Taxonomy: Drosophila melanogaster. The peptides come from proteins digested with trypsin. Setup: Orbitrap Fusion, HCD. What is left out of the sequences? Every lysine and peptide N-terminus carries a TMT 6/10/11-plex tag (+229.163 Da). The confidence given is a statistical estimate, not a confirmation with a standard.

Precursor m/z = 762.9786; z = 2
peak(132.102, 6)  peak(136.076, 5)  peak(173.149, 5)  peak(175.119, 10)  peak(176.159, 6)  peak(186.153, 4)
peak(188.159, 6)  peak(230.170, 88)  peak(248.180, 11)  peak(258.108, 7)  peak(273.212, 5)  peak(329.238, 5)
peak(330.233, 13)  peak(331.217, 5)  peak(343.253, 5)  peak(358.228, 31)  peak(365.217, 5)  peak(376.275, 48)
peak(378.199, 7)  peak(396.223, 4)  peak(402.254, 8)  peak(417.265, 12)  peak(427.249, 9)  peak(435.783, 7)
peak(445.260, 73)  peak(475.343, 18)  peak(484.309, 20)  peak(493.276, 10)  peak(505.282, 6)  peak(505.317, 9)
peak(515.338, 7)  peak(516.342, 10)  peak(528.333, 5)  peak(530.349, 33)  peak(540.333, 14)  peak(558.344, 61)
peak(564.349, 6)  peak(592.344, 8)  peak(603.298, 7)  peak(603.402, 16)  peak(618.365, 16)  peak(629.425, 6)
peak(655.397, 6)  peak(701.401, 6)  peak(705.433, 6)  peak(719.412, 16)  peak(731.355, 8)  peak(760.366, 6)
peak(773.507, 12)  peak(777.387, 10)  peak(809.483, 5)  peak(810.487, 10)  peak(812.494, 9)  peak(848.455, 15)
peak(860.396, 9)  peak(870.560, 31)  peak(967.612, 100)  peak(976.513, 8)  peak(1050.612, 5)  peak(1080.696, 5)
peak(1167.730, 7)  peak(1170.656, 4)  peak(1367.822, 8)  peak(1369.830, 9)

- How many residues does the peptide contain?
  Peptide length = 10 residues.

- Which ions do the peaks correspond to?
  y1 +K = 376.275 | y2 +V = 475.343 | y3 +Q = 603.402 | y5 +GL = 773.507 | y6 +P = 870.560 | y6++ = 435.783 | y7 +P = 967.612 | y7++ = 484.309 | y8 +L = 1080.696 | y9 +S = 1167.730 | b1 +Q = 358.228 | b2 +S = 445.260 | b3 +L = 558.344 | b4 +P = 655.397 | b8 = 1050.612 | b2-H2O = 427.249 | b3-H2O = 540.333 | a1 = 330.233 | a2 = 417.265 | a3 = 530.349 | int. LPPG = 365.217 | int. PGLQ = 396.223 | int. PPGLQ = 493.276 | int. PPGLQV = 592.344 | intact tag = 230.170

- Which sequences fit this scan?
  QSLPPGLQVK
Confidence: high, 99%

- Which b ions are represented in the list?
  b1, b2, b3, b4 and b8.